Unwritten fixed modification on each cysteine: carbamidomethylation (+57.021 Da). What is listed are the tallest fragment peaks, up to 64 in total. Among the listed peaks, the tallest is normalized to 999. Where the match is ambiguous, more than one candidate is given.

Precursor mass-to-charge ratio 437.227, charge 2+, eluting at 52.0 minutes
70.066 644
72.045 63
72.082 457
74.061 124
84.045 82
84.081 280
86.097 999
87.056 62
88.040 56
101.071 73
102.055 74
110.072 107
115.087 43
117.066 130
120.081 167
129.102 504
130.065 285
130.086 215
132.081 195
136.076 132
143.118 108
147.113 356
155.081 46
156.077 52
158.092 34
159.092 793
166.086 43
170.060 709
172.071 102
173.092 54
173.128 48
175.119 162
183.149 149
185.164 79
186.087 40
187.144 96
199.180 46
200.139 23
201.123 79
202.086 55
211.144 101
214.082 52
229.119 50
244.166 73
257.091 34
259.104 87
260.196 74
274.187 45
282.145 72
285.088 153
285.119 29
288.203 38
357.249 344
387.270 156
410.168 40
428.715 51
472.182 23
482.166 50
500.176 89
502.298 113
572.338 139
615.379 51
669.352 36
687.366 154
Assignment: WDGGTPIK (0.99)
PTMs: none; Formula: C40H60N10O12; Explained intensity: 49%; Bonds covered: 5 of 7; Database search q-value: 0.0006; Source protein: Titin isoform X1 (ttn.2, A0AC58GHF7); Taxon: Danio rerio; Measured neutral mass: 872.439 Da
Annotation: [(147.113, "y1 +K"), (260.196, "y2 +I"), (357.249, "y3 +P"), (572.338, "y6 +GGT"), (687.366, "y7 +D"), (129.102, "y1-H2O"), (130.086, "y1-NH3"), (669.352, "y7-H2O"), (428.715, "precursor-NH3++"), (70.066, "immonium P"), (74.061, "immonium T"), (84.081, "immonium K-NH3"), (86.097, "immonium L/I"), (88.040, "immonium D"), (159.092, "immonium W")]

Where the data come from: Sample: Danio rerio. Conditions of this sample: material: whole larvae; time: 6 days post fertilization. Digested with trypsin. MS used: Q Exactive.